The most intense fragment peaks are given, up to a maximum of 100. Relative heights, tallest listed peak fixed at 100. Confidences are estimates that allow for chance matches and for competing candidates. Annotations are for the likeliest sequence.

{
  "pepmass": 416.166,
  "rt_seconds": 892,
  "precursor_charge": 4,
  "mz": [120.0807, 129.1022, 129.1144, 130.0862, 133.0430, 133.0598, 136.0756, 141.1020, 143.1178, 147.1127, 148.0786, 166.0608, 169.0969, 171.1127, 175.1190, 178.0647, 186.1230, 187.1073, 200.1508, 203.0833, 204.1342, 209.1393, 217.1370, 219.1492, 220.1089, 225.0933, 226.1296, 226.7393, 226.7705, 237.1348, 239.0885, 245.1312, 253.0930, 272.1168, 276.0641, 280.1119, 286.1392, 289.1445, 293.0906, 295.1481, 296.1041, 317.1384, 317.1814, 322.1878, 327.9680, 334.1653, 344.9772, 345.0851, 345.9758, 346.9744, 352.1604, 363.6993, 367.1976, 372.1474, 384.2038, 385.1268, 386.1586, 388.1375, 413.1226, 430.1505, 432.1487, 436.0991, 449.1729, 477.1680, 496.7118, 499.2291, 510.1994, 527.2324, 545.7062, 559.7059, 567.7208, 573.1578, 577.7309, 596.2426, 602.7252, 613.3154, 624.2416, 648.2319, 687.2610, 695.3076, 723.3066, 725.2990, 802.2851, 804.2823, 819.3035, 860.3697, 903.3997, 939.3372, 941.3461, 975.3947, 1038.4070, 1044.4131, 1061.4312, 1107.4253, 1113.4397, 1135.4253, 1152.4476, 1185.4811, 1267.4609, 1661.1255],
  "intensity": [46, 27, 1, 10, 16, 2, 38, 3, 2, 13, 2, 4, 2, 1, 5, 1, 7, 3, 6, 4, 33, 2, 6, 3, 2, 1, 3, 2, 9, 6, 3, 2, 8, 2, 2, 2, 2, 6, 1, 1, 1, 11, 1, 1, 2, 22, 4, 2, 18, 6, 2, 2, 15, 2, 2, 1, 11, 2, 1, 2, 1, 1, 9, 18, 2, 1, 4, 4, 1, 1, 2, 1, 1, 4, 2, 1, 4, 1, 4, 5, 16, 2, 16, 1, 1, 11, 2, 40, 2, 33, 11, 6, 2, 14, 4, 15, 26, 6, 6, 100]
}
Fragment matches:
mz,ion
147.11,y1 +K
204.13,y2 +G
367.20,y3 +Y
527.23,y4 +C[+57.0215]
687.26,y5 +C[+57.0215]
802.29,y6 +D
939.34,y7 +H
1038.41,y8 +V
1185.48,y9 +F
449.17,y10^3 +C[+57.0215]
317.14,b2 +RC[+57.0215]
477.17,b3 +C[+57.0215]
239.09,b3^2
624.24,b4 +F
723.31,b5 +V
860.37,b6 +H
975.39,b7 +D
1135.43,b8 +C[+57.0215]
648.23,b9^2 +C[+57.0215]
129.10,y1-H2O
130.09,y1-NH3
186.12,y2-H2O
187.11,y2-NH3
510.20,y4-NH3
559.71,b8-NH3^2
129.11,a1
289.14,a2
596.24,a4
695.31,a5
1107.43,a8
209.14,internal-VH-CO
237.13,internal-VH
253.09,internal-HD
276.06,internal-DC[+57.0215]
352.16,internal-VHD
384.20,internal-FVH
413.12,internal-HDC[+57.0215]
436.10,internal-DC[+57.0215]C[+57.0215]
499.23,internal-FVHD
573.16,internal-HDC[+57.0215]C[+57.0215]
120.08,immonium F
133.04,immonium C(cam)
136.08,immonium Y
Proposed peptide: RC[+57.0215]C[+57.0215]FVHDC[+57.0215]C[+57.0215]YGK [firm, 99%]
Modifications: carbamidomethylation on C2, carbamidomethylation on C3, carbamidomethylation on C8 and carbamidomethylation on C9 | Calculated mass: 1660.6367 Da | Share of listed intensity explained: 61% | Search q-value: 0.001 | Neutral mass: 1660.635 Da | Termini: one end was not made by the enzyme | Residues whose order the peaks leave open: R1-C2

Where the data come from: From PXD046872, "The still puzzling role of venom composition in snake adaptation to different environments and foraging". Venoms from five sympatric pit viper species (Bothrocophias hyoprora, Bothrops taeniatus, Bothrops bilineatus smaragdinus, Bothrops brazili, Bothrops atrox) collected in the wild in the Amazon rainforest were compared. The aim was to see whether venom composition relates to arboreal versus terrestrial habitat or to species dispersal. Venom gland transcriptomes served as the database for shotgun proteomics of venoms pooled per species, each injected three times. The sample: material: venom (pooled per species); extract: in-solution tryptic digest (FASP); setting: wild-caught, Amazon rainforest. Digestion enzyme: trypsin. Mass spectrometer: Orbitrap Exploris 480.